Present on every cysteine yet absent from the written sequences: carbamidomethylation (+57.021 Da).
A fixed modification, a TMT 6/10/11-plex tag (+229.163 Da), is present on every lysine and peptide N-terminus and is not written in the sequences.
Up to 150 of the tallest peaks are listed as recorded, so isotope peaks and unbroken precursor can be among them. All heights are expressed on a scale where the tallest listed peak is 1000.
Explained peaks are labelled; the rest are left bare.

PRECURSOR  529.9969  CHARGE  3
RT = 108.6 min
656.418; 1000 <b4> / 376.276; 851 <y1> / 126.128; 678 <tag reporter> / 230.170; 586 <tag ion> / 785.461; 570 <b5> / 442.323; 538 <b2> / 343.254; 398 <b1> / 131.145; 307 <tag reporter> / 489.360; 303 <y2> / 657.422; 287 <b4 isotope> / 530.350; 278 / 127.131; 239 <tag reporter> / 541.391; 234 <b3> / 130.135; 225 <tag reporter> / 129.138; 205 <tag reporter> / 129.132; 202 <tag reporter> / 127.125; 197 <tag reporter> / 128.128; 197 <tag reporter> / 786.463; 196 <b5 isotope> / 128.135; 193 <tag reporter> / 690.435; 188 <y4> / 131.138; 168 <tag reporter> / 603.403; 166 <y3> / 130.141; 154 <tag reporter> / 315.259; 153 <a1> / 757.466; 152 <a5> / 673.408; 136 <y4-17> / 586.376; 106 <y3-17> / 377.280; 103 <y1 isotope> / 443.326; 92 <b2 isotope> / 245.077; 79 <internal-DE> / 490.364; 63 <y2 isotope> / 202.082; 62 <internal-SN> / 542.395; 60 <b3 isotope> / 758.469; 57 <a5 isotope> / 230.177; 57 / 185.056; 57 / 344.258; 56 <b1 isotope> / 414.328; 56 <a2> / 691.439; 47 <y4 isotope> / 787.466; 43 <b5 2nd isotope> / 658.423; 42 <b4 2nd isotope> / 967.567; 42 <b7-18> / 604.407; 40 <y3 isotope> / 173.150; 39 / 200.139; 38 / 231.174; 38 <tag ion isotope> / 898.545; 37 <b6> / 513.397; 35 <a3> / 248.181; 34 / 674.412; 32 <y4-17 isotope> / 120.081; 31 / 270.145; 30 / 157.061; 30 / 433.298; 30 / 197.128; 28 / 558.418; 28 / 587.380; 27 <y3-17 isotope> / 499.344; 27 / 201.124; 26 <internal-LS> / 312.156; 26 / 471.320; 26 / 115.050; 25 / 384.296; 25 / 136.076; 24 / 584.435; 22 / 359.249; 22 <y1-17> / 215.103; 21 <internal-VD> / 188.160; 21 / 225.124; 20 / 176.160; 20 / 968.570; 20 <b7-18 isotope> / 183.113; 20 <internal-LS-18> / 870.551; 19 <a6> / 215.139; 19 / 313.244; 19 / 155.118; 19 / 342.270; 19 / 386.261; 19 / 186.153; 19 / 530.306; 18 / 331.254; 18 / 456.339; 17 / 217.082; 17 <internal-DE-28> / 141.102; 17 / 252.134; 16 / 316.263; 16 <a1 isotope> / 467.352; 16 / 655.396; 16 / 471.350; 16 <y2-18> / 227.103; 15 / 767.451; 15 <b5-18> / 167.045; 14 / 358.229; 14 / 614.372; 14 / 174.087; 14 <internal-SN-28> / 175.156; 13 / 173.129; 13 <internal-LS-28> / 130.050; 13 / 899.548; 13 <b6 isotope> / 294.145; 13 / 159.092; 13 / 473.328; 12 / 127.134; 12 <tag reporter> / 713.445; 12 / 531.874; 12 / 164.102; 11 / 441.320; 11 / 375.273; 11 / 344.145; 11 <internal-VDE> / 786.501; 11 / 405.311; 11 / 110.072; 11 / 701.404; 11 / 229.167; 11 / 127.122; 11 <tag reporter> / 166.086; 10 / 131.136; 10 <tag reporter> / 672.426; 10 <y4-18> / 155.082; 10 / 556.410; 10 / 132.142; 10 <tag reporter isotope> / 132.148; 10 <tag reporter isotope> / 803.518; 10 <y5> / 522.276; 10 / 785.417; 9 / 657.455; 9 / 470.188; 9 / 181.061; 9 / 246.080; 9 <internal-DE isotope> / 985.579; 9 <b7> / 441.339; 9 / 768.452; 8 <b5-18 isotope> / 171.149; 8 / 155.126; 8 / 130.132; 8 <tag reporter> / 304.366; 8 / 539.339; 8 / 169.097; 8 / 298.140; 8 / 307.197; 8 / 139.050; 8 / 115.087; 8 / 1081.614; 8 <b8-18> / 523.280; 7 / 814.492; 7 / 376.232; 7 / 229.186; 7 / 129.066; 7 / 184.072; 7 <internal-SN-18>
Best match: IVVDELSNLK
Certainty: very high
Modifications: only the fixed ones
Formula: C66[13C]8H128N14[15N]2O21
Calculated mass: 1586.9649 Da
Precursor error: +2.5 ppm
Share of listed intensity explained: 86%
Measured neutral mass: 1586.969 Da

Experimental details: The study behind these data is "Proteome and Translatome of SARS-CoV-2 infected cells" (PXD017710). The sample analysed here came from Homo sapiens. Conditions of this sample: run type: fraction series; material: cells; fraction: 5. Peptides were generated by digestion with trypsin. Spectra from Q Exactive HF, fragmentation method HCD.